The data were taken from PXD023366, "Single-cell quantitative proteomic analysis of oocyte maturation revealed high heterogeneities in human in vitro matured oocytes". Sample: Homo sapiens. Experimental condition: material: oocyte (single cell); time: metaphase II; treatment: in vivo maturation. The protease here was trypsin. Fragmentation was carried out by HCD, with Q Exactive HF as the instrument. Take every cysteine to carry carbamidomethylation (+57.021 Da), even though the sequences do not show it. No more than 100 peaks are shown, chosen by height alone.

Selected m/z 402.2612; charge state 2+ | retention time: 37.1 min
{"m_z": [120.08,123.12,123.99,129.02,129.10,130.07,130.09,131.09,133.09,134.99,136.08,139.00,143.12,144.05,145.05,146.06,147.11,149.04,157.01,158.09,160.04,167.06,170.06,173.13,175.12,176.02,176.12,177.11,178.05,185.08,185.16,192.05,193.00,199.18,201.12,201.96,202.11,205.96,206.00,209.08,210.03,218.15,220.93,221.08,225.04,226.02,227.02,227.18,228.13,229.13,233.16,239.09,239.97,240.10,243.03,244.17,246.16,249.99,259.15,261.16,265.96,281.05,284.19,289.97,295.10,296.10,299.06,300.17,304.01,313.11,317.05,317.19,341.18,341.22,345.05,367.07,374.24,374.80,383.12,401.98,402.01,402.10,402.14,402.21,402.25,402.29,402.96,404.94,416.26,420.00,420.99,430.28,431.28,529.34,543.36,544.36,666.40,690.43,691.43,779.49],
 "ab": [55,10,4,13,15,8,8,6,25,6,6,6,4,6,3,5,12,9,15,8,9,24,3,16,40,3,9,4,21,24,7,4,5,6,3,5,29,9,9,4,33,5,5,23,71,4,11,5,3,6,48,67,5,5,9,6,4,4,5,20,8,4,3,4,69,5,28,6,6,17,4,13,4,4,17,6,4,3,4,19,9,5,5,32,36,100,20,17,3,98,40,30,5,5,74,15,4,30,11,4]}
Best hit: IFLLAAR (99%)
Chemical formula: C39H66N10O8
Calculated monoisotopic mass: 802.5065 Da
Precursor error: +1.7 ppm
Cleavages seen: 6 of 6
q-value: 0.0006
Taxon: Homo sapiens
Precursor neutral mass: 802.508 Da
Annotated peaks: 120.08 Imm-F, 158.09 y1-NH3+, 175.12 y1+, 176.12 y1+ isotope, 229.13 y2-NH3+, 233.16 a2+, 246.16 y2+, 261.16 b2+, 300.17 y3-NH3+, 317.19 y3+, 374.24 b3+, 430.28 y4+, 431.28 y4+ isotope, 543.36 y5+, 544.36 y5+ isotope, 690.43 y6+, 691.43 y6+ isotope